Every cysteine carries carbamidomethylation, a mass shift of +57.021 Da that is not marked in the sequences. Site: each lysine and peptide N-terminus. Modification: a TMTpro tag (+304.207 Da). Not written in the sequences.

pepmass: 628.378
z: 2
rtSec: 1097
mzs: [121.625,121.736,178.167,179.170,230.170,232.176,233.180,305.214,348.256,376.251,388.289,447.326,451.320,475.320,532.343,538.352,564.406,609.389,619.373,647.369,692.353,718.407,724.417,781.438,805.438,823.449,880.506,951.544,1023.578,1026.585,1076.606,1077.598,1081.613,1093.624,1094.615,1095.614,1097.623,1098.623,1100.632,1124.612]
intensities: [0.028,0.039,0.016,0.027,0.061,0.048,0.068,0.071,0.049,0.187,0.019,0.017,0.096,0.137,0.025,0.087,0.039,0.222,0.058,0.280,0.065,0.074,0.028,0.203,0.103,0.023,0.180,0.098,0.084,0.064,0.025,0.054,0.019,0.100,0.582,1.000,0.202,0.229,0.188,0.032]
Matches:
1. AVGDASK	confident
Elemental formula: C42[13C]14H96N10[15N]4O17; Monoisotopic mass: 1254.7429 Da; Bond coverage: 6 of 6; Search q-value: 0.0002; Source protein: Talin-1 (Tln1, P26039); Position in protein: 1215-1221
Peak annotations: 647.369 [b4]; 609.389 [y3]; 781.438 [y5]; 376.251 [b1]; 880.506 [y6]; 475.320 [b2]; 805.438 [b6]; 451.320 [y1]; 538.352 [y2]; 718.407 [b5]; 305.214 [intact tag]; 619.373 [precursor-H2O++]; 348.256 [a1]; 724.417 [y4]; 532.343 [b3]; 447.326 [a2]

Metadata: The sample is from Mus musculus. Recorded for this sample: extract: streptavidin-enriched biotinylated proteins; fraction: fraction 5. Proteolytic enzyme: trypsin. Fragmentation was carried out by HCD.